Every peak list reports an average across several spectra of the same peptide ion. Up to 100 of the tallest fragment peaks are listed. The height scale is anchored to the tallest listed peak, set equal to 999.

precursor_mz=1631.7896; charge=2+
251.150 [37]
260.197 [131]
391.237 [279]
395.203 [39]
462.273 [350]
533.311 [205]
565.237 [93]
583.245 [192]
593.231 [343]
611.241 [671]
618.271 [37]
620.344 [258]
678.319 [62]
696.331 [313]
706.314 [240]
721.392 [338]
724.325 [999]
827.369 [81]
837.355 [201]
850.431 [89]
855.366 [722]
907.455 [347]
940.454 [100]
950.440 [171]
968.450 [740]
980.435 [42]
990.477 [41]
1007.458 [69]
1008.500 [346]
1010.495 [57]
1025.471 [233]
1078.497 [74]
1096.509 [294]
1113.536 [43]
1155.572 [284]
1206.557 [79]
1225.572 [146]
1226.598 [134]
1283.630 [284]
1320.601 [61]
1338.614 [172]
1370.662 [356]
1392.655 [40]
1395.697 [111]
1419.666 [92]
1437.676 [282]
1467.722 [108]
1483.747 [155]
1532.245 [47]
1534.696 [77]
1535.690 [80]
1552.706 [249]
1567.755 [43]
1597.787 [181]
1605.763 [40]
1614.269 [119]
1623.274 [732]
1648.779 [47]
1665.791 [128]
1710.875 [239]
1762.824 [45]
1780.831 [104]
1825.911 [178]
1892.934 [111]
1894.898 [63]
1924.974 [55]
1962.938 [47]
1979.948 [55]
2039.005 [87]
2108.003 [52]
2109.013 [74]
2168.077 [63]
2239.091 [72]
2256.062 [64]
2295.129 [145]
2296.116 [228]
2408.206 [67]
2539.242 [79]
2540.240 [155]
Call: EAEGSHIMLGAQNVDLNLSGAFTGETSAAMLK
ID confidence: 0.99
Next best: n/a
Theoretical neutral mass: 3261.5646 Da; Backbone bonds with an ion: 25 of 31; Protein match: Triosephosphate isomerase (tpiA, P0A858); Location: 53-84; Order not shown by the fragments: E1-H6, L31-K32
Annotated peaks:
b7: 724.325
b9: 968.450
prec-NH3^2: 1623.274
b8: 855.366
b6: 611.241
y14: 1370.662
y4: 462.273
y9: 907.455
y10: 1008.500
b6-H2O: 593.231
y7: 721.392
a7: 696.331
b11: 1096.509
y13: 1283.630
y11: 1155.572
b14: 1437.676
y3: 391.237
y6: 620.344
b15: 1552.706
b7-H2O: 706.314
y17: 1710.875
b10: 1025.471
y23 13C: 2296.116
y5: 533.311
b8-H2O: 837.355
a6: 583.245
y16: 1597.787
y18: 1825.911
b13: 1338.614
b9-H2O: 950.440
y15: 1483.747
y25 13C: 2540.240
y23: 2295.129
y12: 1226.598
y2: 260.197
b16: 1665.791
a9: 940.454
b14-H2O: 1419.666
y8: 850.431
y20: 2039.005
a8: 827.369
b15-NH3: 1535.690
b12-H2O: 1206.557
y25: 2539.242
b15-H2O: 1534.696
b11-H2O: 1078.497
b21 13C: 2109.013
b10-H2O: 1007.458
y24: 2408.206
b13-H2O: 1320.601
b19: 1979.948
y19: 1924.974
b21: 2108.003
b19-NH3: 1962.938
b19^2: 990.477
int(GSHI): 395.203
int(HI): 251.150

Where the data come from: The sample was taken from Escherichia coli. Spectra were acquired by HCD fragmentation.